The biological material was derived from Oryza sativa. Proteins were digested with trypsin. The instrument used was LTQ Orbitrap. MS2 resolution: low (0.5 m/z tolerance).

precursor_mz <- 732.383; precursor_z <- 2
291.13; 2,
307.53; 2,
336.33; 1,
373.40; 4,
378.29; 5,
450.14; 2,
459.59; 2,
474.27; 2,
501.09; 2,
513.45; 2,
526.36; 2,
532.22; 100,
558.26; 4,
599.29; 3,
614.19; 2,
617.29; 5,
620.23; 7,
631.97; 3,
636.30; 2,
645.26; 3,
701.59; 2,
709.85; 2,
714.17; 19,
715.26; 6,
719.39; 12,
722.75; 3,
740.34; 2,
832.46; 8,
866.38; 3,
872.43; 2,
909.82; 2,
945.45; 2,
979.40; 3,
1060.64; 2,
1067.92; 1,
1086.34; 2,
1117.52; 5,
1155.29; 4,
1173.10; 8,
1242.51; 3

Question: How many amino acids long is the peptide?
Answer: The peptide is 15 residues long.

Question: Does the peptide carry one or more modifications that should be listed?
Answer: No modification to report.

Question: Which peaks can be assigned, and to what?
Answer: 719.39 = y7, 832.46 = y8, 620.23 = y6, 378.29 = y4, 1117.52 = y11, 645.26 = y13++, 1242.51 = b13-H2O, 1060.64 = y10, 501.09 = b6-H2O, 291.13 = y3, 614.19 = b7-H2O

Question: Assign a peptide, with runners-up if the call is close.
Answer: SSTAGDLIVELSSGK
How sure: very high, 99%

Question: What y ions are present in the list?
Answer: y3, y4, y6, y7, y8, y10, y11 and y13.

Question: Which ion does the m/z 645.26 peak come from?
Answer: At m/z 645.26: y13++, corresponding to the last 13 residues (TAGDLIVELSSGK), charge 2+.

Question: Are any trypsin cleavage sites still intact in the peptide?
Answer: No missed cleavages.